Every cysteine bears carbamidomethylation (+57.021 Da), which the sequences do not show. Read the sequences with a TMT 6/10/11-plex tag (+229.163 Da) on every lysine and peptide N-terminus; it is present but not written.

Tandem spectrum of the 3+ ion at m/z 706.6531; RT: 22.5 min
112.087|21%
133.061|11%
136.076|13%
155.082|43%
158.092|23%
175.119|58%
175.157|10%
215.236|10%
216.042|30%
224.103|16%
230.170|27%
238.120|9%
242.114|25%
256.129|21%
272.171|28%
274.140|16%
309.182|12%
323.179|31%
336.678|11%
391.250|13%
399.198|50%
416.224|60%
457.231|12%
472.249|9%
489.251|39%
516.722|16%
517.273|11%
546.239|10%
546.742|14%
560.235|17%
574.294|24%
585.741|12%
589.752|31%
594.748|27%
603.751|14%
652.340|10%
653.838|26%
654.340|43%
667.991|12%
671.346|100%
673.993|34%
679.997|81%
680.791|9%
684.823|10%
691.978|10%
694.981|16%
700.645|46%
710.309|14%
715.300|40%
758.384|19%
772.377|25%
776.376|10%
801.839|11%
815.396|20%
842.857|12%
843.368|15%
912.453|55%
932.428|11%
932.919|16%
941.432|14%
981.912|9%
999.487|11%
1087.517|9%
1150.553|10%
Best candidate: SGDRSGY(ph)SSPGSPGTPGSR
Reliability: very strong, 99%
Next best: nothing close
Modified residues: phosphorylation on Y7
Calculated monoisotopic mass: 2116.9378 Da
Organism: Homo sapiens
Precursor neutral mass: 2116.937 Da
Fragment ions:
112.087|21% "Imm-R-NH3"
133.061|11% "n/a"
136.076|13% "Imm-Y"
155.082|43% "internal PG"
158.092|23% "y1-NH3"
175.119|58% "y1"
175.157|10% "n/a"
215.236|10% "n/a"
216.042|30% "Imm-Y(ph)"
224.103|16% "internal SPG-H2O"
230.170|27% "whole tag"
238.120|9% "internal PGT-H2O"
242.114|25% "internal SPG"
256.129|21% "internal PGT"
272.171|28% "n/a"
274.140|16% "n/a"
309.182|12% "n/a"
323.179|31% "b4++"
336.678|11% "n/a"
391.250|13% "n/a"
399.198|50% "y4-NH3"
416.224|60% "y4"
457.231|12% "n/a"
472.249|9% "n/a"
489.251|39% "b3"
516.722|16% "b7++"
517.273|11% "y5"
546.239|10% "n/a"
546.742|14% "n/a"
560.235|17% "b8++"
574.294|24% "y6"
585.741|12% "n/a"
589.752|31% "n/a"
594.748|27% "b9-H2O++"
603.751|14% "b9++"
652.340|10% "n/a"
653.838|26% "n/a"
654.340|43% "n/a"
667.991|12% "n/a"
671.346|100% "y7"
673.993|34% "precursor-H3PO4+++"
679.997|81% "n/a"
680.791|9% "b11++"
684.823|10% "n/a"
691.978|10% "n/a"
694.981|16% "n/a"
700.645|46% "precursor-H2O+++"
710.309|14% "n/a"
715.300|40% "b12-H2O++"
758.384|19% "y8"
772.377|25% "b6-NH3"
776.376|10% "n/a"
801.839|11% "n/a"
815.396|20% "y9"
842.857|12% "b15-H2O++"
843.368|15% "n/a"
912.453|55% "y10"
932.428|11% "n/a"
932.919|16% "n/a"
941.432|14% "n/a"
981.912|9% "n/a"
999.487|11% "y11"
1087.517|9% "n/a"
1150.553|10% "n/a"

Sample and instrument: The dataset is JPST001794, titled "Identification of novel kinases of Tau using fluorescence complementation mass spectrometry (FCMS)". The biological source of the sample is Homo sapiens. Experimental condition: treatment: in vitro phosphorylation by ZAP70. enzyme=trypsin.